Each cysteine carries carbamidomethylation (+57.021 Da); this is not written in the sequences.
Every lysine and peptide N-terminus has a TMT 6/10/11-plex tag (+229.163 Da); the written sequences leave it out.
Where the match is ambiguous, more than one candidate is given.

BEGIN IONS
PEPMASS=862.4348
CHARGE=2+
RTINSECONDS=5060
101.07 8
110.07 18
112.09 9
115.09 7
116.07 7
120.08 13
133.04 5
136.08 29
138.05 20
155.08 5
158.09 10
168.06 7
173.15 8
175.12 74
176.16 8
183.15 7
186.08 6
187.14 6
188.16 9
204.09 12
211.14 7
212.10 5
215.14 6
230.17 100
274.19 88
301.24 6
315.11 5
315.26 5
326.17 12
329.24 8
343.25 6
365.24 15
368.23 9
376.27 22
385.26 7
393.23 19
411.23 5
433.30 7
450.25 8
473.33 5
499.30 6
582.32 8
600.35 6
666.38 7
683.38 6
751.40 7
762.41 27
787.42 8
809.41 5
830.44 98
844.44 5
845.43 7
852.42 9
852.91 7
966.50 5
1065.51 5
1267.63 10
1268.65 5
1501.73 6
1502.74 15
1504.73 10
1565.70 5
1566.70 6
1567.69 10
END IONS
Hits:
  YGPFGPEM[+15.9949]TNPLR | near certain
PTMs: oxidation on M8 | Monoisotopic mass: 1722.8602 Da | Intensity explained: 47% | Cleavages seen: 7 of 12 | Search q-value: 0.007 | Protein's organism: Canis lupus | Precursor neutral mass: 1722.855 Da
Assigned peaks:
R-NH3 immonium	112.09
F immonium	120.08
Y immonium	136.08
y1-NH3	158.09
y1	175.12
intact tag	230.17
a1	365.24
y3-NH3	368.23
y3	385.26
b1	393.23
b2	450.25
y4	499.30
y5	600.35
y6-CH4SO	683.38
b5	751.40
b6-H2O	830.44
y9-CH4SO	966.50

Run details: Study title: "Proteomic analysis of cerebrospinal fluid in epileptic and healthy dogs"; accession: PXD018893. Species sampled: Canis lupus familiaris. Digestion protease: trypsin. Spectra from Q Exactive Plus.